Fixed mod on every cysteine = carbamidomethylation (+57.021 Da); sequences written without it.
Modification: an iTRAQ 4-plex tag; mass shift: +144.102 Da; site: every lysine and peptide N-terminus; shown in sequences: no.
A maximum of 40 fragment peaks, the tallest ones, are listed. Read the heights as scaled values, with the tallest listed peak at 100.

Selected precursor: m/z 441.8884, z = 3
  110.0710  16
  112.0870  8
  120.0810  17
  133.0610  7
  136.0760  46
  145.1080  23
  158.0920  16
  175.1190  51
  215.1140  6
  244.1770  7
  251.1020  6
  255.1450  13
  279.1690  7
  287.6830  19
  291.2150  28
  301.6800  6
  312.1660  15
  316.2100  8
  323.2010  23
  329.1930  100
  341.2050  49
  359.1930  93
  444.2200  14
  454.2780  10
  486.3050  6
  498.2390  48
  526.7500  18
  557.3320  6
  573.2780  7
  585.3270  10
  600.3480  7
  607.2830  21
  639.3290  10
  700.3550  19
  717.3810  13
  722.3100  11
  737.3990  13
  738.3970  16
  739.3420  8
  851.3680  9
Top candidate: GRPFDYN(deam)GPR (0.99)
Modifications: deamidation on N7 | Molecular formula: C56[13C]3H86N17[15N]O17 | Precursor error: -4.2 ppm | Intensity explained: 74% | Bond coverage: 6 of 9 | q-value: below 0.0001 | Protein: Protein disulfide-isomerase A4 (Pdia4, P08003) | Order not shown by the fragments: G1-F4
Identified fragments:
imm. R-NH3 112.0870
imm. F 120.0810
imm. Y 136.0760
tag ion 145.1080
y1-NH3 158.0920
y1 175.1190
y2-NH3 255.1450
b4++ 301.6800
y3-NH3 312.1660
y3 329.1930
b2-NH3 341.2050
b5++ 359.1930
y4 444.2200
b7++ 498.2390
b8++ 526.7500
b4-NH3 585.3270
y5 607.2830
b5-NH3 700.3550
b5 717.3810
y6 722.3100
y7-H2O 851.3680

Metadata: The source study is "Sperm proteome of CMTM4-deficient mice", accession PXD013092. The biological material was derived from Mus musculus. The sample: material: sperm; itraq mix: Cmtm4 knockout and wild type. For digestion, trypsin was used. Spectrometer: Q Exactive.